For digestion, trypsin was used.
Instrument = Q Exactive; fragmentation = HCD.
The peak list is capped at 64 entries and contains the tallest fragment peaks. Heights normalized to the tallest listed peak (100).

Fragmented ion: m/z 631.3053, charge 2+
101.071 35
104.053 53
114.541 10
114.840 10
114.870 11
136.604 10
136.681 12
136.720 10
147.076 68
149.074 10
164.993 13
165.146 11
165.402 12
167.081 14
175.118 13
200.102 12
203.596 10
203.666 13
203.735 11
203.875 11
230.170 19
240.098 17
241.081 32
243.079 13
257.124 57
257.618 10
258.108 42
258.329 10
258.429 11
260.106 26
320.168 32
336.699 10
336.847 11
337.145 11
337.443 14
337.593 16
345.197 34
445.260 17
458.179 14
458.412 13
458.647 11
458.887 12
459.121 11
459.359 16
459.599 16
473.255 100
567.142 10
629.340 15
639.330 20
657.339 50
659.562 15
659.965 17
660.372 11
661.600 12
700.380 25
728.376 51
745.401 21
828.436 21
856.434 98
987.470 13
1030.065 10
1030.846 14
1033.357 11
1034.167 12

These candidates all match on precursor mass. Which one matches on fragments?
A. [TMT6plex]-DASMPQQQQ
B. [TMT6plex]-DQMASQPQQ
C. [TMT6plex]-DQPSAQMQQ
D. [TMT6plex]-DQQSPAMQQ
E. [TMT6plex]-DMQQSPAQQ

Best fit: C

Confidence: near certain, 99%
Annotated peaks: 101.071 [imm Q]; 104.053 [imm M]; 147.076 [y1]; 200.102 [int(AQ)]; 230.170 [whole tag]; 257.124 [y2-H2O]; 258.108 [y2-NH3]; 260.106 [int(QM)]; 345.197 [b1]; 445.260 [a2]; 473.255 [b2]; 629.340 [a4]; 639.330 [b4-H2O]; 657.339 [b4]; 700.380 [a5]; 728.376 [b5]; 828.436 [a6]; 856.434 [b6]; 987.470 [b7]